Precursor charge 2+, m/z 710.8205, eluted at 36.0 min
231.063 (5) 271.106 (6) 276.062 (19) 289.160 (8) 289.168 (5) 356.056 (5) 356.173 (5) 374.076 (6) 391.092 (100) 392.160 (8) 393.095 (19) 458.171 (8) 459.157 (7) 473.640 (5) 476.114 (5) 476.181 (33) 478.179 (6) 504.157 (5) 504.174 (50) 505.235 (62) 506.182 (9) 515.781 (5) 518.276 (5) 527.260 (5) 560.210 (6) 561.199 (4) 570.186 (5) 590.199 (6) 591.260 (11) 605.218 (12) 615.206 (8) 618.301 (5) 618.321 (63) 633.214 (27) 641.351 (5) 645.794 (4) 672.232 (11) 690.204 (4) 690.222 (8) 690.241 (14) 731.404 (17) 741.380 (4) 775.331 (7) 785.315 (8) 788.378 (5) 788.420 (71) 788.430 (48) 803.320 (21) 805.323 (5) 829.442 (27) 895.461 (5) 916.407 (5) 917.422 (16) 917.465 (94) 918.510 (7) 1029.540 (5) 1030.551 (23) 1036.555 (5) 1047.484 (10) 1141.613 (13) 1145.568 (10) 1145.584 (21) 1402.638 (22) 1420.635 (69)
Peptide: C[+57.0215]DDIEGLITDNR
Certainty: secure
Could also be: none close
Modified residues: carbamidomethylation on C1
Molecular formula: C56H93N17O24S
Mass error: -2.5 ppm
Intensity explained: 65%
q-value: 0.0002
Source protein: NADH-quinone oxidoreductase subunit D (nuoD, Q9A6X4)
Position in protein: 188-199
Protein's organism: Caulobacter vibrioides
Neutral mass: 1419.626 Da
Termini: one end was not made by the enzyme
Fragment ions:
231.063 (5) [?] 271.106 (6) [?] 276.062 (19) [b2] 289.160 (8) [y2] 289.168 (5) [?] 356.056 (5) [?] 356.173 (5) [?] 374.076 (6) [?] 391.092 (100) [b3] 392.160 (8) [?] 393.095 (19) [?] 458.171 (8) [?] 459.157 (7) [?] 473.640 (5) [?] 476.114 (5) [?] 476.181 (33) [a4] 478.179 (6) [?] 504.157 (5) [?] 504.174 (50) [b4] 505.235 (62) [y4] 506.182 (9) [?] 515.781 (5) [y9^2+] 518.276 (5) [?] 527.260 (5) [?] 560.210 (6) [?] 561.199 (4) [?] 570.186 (5) [?] 590.199 (6) [?] 591.260 (11) [?] 605.218 (12) [?] 615.206 (8) [b5-18] 618.301 (5) [?] 618.321 (63) [y5] 633.214 (27) [b5] 641.351 (5) [?] 645.794 (4) [?] 672.232 (11) [b6-18] 690.204 (4) [?] 690.222 (8) [?] 690.241 (14) [b6] 731.404 (17) [y6] 741.380 (4) [?] 775.331 (7) [a7] 785.315 (8) [b7-18] 788.378 (5) [?] 788.420 (71) [?] 788.430 (48) [y7] 803.320 (21) [b7] 805.323 (5) [?] 829.442 (27) [?] 895.461 (5) [?] 916.407 (5) [b8] 917.422 (16) [?] 917.465 (94) [y8] 918.510 (7) [?] 1029.540 (5) [?] 1030.551 (23) [y9] 1036.555 (5) [?] 1047.484 (10) [?] 1141.613 (13) [?] 1145.568 (10) [?] 1145.584 (21) [y10] 1402.638 (22) [?] 1420.635 (69) [precursor]

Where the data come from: The biological material was derived from Caulobacter vibrioides NA1000. Conditions of this sample: strain: NA1000; medium: PYE. For digestion, trypsin was used. Analysis was carried out on timsTOF Pro.